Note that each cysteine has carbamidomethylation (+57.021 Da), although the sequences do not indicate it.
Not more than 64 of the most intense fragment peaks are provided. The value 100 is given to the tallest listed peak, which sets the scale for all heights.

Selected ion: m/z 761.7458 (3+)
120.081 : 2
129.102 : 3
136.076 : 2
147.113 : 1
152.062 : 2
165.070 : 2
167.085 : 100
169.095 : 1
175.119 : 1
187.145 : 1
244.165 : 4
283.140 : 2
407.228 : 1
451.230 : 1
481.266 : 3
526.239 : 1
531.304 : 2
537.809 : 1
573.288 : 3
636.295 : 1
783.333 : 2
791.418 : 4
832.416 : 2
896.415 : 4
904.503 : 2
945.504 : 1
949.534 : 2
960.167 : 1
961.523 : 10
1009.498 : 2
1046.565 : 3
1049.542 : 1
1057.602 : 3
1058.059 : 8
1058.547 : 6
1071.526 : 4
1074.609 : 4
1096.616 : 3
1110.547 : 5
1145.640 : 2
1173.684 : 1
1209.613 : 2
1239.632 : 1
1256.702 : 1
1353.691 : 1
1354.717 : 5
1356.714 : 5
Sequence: ARGFVPYIGIVTILM[Oxidation]NDYPK [99%]
Formula: C107H167N25O28S | Calculated mass: 2282.2133 Da | Mass error: +1.0 ppm | Backbone bonds with an ion: 13 of 19 | Source protein: Signal peptidase complex catalytic subunit SEC11A (SEC11A, P67812) | Residues: 142-161 | Taxon: Homo sapiens | Observed mass: 2282.216 Da
What each peak is: F immonium = 120.081 | y1-18 = 129.102 | Y immonium = 136.076 | y1 = 147.113 | y2 = 244.165 | y3 = 407.228 | b9^2 = 481.266 | b5 = 531.304 | b10^2 = 537.809 | y5 = 636.295 | y6 = 783.333 | b7 = 791.418 | y7-64 = 832.416 | y7 = 896.415 | b8 = 904.503 | y8-64 = 945.504 | b9 = 961.523 | y8 = 1009.498 | b10 = 1074.609 | y9 = 1110.547 | b11 = 1173.684 | y10 = 1209.613 | b12-18 = 1256.702

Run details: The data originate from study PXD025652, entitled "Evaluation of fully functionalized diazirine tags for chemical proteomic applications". The sample analysed here came from Homo sapiens. Enzyme: trypsin. The measurements used Orbitrap Fusion Lumos as the mass spectrometer and HCD for fragmentation.